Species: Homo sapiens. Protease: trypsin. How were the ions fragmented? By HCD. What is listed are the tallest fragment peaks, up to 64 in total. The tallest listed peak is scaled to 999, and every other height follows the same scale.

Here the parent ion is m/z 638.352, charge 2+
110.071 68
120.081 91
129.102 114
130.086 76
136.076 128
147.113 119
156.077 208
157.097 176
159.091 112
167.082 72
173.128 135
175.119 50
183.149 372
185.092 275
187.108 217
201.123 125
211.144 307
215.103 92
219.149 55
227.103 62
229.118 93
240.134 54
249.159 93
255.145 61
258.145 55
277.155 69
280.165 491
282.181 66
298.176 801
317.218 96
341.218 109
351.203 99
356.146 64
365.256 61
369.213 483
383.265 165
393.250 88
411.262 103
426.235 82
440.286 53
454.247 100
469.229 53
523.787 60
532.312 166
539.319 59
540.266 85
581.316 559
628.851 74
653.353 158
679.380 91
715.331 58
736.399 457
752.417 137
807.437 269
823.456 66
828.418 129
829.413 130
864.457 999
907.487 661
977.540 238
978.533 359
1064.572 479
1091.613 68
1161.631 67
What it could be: {"LPSLGAGFSQGLK picked at isotope +1": "90%"}
Share of listed intensity explained: 63% | Protein match: Proline-, glutamic acid- and leucine-rich protein 1 (PELP1, Q8IZL8) | Residues: 243-255 | Protein's organism: Homo sapiens | Precursor neutral mass: 1274.689 Da (M+1 peak)
Peaks accounted for:
* 120.081 = imm F
* 129.102 = y1-H2O
* 130.086 = y1-NH3
* 147.113 = y1
* 157.097 = PS-CO internal
* 167.082 = PS-H2O internal
* 173.128 = SL-CO internal
* 183.149 = a2
* 185.092 = PS internal
* 201.123 = SL internal
* 211.144 = b2
* 240.134 = SLG-H2O internal
* 258.145 = SLG internal
* 280.165 = b3-H2O
* 298.176 = b3
* 317.218 = y3
* 383.265 = a4
* 393.250 = b4-H2O
* 411.262 = b4
* 426.235 = PSLGA internal
* 523.787 = y11-H2O^2
* 532.312 = y5
* 539.319 = b6
* 581.316 = y12^2
* 628.851 = precursor-H2O^2
* 679.380 = y6
* 736.399 = y7
* 807.437 = y8
* 864.457 = y9
* 977.540 = y10
* 1064.572 = y11
* 1161.631 = y12